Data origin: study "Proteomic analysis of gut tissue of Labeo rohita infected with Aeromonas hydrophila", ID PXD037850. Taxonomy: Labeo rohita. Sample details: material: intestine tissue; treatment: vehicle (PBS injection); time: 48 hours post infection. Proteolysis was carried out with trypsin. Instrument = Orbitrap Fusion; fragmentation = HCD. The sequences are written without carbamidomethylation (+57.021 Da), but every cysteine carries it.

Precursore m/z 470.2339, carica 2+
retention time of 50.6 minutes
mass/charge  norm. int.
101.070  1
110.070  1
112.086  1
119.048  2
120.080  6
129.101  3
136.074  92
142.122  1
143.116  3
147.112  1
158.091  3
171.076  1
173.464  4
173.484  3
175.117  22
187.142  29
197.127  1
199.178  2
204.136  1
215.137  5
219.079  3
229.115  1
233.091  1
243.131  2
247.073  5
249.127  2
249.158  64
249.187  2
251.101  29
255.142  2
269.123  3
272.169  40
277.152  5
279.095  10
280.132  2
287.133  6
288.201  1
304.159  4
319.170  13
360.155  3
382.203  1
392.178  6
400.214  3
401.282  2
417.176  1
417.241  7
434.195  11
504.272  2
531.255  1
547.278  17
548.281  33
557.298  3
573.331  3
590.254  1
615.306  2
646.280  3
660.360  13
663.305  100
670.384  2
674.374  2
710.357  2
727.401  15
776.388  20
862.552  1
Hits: {"YIDMIER": "99%"}
Chemical formula: C41H66N10O13S; Error: +0.1 ppm; Observed mass: 938.453 Da; Order taken from the database: none
Peak assignments: imm(R-NH3) = 112.086; imm(Y) = 136.074; y1-NH3 = 158.091; y1 = 175.117; IE-CO internal = 215.137; DM-CO internal = 219.079; ID internal = 229.115; IE internal = 243.131; DM internal = 247.073; a2 = 249.158; b2 = 277.152; y2-NH3 = 287.133; y2 = 304.159; IDM internal = 360.155; b3 = 392.178; y3-NH3 = 400.214; y3 = 417.241; y4-NH3 = 531.255; y4 = 548.281; y5-NH3 = 646.280; y5 = 663.305; y6 = 776.388
Probable second peptide in the scan: DYLIDGSR, 2+, precursor 469.73. Ions: b2 = 279.095; y3 = 319.170; y4 = 434.195; y5 = 547.278; y6 = 660.360